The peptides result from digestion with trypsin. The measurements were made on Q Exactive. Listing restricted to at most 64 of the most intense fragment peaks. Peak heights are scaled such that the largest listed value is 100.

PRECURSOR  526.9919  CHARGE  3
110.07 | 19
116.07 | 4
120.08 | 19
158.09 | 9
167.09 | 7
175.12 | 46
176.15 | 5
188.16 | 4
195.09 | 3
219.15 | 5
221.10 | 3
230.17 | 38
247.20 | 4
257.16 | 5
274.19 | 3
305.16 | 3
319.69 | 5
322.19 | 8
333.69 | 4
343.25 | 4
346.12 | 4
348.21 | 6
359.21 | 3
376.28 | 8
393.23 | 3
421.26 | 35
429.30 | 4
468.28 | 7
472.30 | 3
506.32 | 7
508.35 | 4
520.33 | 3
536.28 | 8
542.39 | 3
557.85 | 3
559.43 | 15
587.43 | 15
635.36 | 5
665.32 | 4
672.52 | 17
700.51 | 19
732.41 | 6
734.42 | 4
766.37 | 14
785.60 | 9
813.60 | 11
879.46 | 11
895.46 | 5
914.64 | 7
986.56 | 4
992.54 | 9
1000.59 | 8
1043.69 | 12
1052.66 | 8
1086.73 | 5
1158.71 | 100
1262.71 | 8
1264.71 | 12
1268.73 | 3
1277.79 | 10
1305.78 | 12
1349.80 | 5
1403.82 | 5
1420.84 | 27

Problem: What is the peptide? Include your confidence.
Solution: (tmt)-K(tmt)LITEDFVR
How sure: 99%

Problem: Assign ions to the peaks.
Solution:
120.08	F immonium
158.09	y1-17
175.12	y1
230.17	cleaved tag
257.16	y2-17
274.19	y2
346.12	int. TED
421.26	y3
536.28	y4
559.43	a1
587.43	b1
665.32	y5
672.52	a2
700.51	b2
766.37	y6
785.60	a3
813.60	b3
879.46	y7
914.64	b4
992.54	y8
1043.69	b5
1158.71	b6
1277.79	a7
1305.78	b7